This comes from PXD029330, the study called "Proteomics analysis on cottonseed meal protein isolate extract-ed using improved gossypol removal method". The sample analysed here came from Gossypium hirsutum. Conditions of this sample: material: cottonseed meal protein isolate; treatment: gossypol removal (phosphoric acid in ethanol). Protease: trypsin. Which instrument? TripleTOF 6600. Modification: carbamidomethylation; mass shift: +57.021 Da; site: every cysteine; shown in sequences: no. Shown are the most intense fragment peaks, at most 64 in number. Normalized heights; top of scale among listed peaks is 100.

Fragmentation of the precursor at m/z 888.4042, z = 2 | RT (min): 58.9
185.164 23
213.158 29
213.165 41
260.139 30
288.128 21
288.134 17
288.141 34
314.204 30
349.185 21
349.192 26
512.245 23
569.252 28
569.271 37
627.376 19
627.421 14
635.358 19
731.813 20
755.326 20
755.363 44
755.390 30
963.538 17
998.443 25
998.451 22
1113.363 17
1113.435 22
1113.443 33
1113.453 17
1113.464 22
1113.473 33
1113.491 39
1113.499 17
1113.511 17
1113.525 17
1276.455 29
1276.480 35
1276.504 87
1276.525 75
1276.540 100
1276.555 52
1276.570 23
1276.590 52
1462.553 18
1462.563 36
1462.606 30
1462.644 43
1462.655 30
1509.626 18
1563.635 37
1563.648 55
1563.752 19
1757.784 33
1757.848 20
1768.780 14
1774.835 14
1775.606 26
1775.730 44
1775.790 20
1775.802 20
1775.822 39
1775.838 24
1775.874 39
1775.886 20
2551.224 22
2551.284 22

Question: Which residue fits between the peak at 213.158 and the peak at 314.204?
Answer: A difference of 101.046 is observed; it matches threonine (T), residue mass 101.048.

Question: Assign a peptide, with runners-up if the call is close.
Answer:
  LVTWYDNEWGYSSR (almost certain)

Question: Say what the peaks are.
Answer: a2 at 185.164 | b2 at 213.158 | b3 at 314.204 | y3 at 349.185 | y4 at 512.245 | y5 at 569.271 | y11^2+ at 731.813 | y8 at 998.443 | y9 at 1113.464 | y10 at 1276.525 | y11 at 1462.606 | y12 at 1563.648 | p at 1775.802